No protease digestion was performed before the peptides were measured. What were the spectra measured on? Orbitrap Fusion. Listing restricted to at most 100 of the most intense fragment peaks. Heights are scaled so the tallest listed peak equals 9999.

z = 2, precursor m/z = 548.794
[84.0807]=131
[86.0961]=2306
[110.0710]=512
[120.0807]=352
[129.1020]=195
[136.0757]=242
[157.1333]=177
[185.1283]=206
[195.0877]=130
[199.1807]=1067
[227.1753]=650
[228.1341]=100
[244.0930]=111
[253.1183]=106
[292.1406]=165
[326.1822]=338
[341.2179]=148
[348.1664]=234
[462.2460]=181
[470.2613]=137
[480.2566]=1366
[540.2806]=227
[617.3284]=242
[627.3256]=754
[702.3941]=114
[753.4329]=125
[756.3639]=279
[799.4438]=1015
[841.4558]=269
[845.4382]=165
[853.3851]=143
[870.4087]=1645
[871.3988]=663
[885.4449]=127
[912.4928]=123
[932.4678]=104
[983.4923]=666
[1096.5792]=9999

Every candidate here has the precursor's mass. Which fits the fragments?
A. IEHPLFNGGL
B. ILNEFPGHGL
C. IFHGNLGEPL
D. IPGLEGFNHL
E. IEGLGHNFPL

Selected: B, ILNEFPGHGL.

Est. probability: 99%
Assigned peaks:
- 326.1822: y3+
- 480.2566: y5+
- 627.3256: y6+
- 756.3639: y7+
- 870.4087: y8+
- 983.4923: y9+
- 227.1753: b2+
- 341.2179: b3+
- 470.2613: b4+
- 617.3284: b5+
- 853.3851: y8-NH3+
- 199.1807: a2+
- 540.2806: p-NH3++
- 1096.5792: p+
- 195.0877: int. GH
- 228.1341: int. LN
- 244.0930: int. NE
- 292.1406: int. PGH
- 86.0961: imm. L/I
- 110.0710: imm. H
- 120.0807: imm. F